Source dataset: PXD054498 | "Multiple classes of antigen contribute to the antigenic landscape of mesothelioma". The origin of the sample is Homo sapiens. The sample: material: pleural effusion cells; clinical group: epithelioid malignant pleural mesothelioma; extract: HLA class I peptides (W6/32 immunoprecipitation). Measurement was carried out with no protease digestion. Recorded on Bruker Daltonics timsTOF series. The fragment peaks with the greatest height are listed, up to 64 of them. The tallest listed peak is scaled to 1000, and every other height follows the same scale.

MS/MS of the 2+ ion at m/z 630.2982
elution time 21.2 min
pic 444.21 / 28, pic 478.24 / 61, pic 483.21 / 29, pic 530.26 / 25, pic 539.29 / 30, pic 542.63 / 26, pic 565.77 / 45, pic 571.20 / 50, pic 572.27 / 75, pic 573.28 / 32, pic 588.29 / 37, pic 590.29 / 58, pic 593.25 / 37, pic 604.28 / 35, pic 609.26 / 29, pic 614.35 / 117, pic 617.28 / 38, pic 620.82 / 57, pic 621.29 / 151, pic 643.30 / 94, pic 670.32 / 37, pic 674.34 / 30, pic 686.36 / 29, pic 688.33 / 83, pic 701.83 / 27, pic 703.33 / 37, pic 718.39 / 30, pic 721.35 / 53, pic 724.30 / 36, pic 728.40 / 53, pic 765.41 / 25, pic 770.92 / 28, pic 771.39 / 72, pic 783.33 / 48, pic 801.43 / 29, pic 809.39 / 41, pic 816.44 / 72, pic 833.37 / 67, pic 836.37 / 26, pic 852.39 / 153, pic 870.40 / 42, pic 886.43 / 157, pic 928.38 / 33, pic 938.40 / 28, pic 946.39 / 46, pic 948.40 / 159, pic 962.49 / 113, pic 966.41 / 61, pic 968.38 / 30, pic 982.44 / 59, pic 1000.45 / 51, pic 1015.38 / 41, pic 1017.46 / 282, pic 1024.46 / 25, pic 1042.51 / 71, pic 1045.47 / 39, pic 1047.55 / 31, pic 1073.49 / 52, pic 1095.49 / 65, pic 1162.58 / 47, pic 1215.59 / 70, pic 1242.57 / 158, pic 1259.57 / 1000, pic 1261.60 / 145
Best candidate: EIMDKAYDKF
Probability correct: 0.99
Calculated mass: 1258.5904 Da
Precursor mass error: -6.8 ppm
Matched intensity: 47%
Cleavages seen: 7 of 9
From protein: Intermembrane lipid transfer protein VPS13C (VPS13C, Q709C8)
Residues: 740-749
Measured neutral mass: 1258.582 Da
Residues the ladder does not order: Y7-D8, K9-F10
Peak identities: 572.27 y4 | 643.30 y5 | 771.39 y6 | 886.43 y7 | 1017.46 y8 | 565.77 y9++ | 688.33 b6 | 966.41 b8 | 670.32 b6-H2O | 833.37 b7-H2O | 948.40 b8-H2O | 621.29 precursor-H2O++ | 1259.57 precursor